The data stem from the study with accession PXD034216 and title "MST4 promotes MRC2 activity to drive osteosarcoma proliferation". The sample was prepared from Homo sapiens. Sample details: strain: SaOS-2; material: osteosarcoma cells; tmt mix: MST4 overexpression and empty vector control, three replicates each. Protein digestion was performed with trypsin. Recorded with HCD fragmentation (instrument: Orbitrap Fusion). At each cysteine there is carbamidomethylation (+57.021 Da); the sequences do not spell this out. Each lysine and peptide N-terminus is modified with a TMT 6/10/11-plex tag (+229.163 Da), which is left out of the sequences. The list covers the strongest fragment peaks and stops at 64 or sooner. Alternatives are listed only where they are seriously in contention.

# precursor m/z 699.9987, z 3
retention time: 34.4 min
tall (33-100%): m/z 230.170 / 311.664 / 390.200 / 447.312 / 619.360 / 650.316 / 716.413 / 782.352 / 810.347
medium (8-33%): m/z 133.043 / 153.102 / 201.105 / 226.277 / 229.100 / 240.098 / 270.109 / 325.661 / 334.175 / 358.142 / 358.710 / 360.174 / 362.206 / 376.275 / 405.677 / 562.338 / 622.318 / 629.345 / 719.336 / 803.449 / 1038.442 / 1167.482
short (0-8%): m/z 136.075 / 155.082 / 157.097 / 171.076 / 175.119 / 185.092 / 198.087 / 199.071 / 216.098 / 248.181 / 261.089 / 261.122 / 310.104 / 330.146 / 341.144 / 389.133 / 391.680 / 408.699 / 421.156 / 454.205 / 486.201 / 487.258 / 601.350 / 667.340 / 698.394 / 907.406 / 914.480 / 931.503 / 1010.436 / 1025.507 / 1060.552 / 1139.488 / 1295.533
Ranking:
#1 CPYCPMEQSPGDAK (prob. 0.99)
Calculated monoisotopic mass: 2096.9735 Da; Bonds covered: 13 of 13; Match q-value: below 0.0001; Protein: E3 ubiquitin-protein transferase RMND5A (RMND5A, Q9H871); Location: 374-387; Precursor neutral mass: 2096.974 Da
Assignments:
mz,ion
376.275,y1+ +K
447.312,y2+ +A
562.338,y3+ +D
619.360,y4+ +G
716.413,y5+ +P
358.710,y5++
803.449,y6+ +S
931.503,y7+ +Q
1060.552,y8+ +E
390.200,b1+ +C
487.258,b2+ +P
650.316,b3+ +Y
810.347,b4+ +C
907.406,b5+ +P
1038.442,b6+ +M
1167.482,b7+ +E
1295.533,b8+ +Q
601.350,y4-H2O+
914.480,y7-NH3+
362.206,a1+
622.318,a3+
782.352,a4+
1139.488,a7+
155.082,int(PG)
157.097,int(SP-CO)
185.092,int(SP)
198.087,int(QS-H2O)
201.105,int(PM-CO)
216.098,int(QS)
229.100,int(PM)
261.089,int(ME)
261.122,int(PY)
270.109,int(PGD)
341.144,int(PGDA)
358.142,int(PME)
389.133,int(CPM)
421.156,int(PYC)
486.201,int(PMEQ)
133.043,C(cam) immonium
136.075,Y immonium
230.170,cleaved tag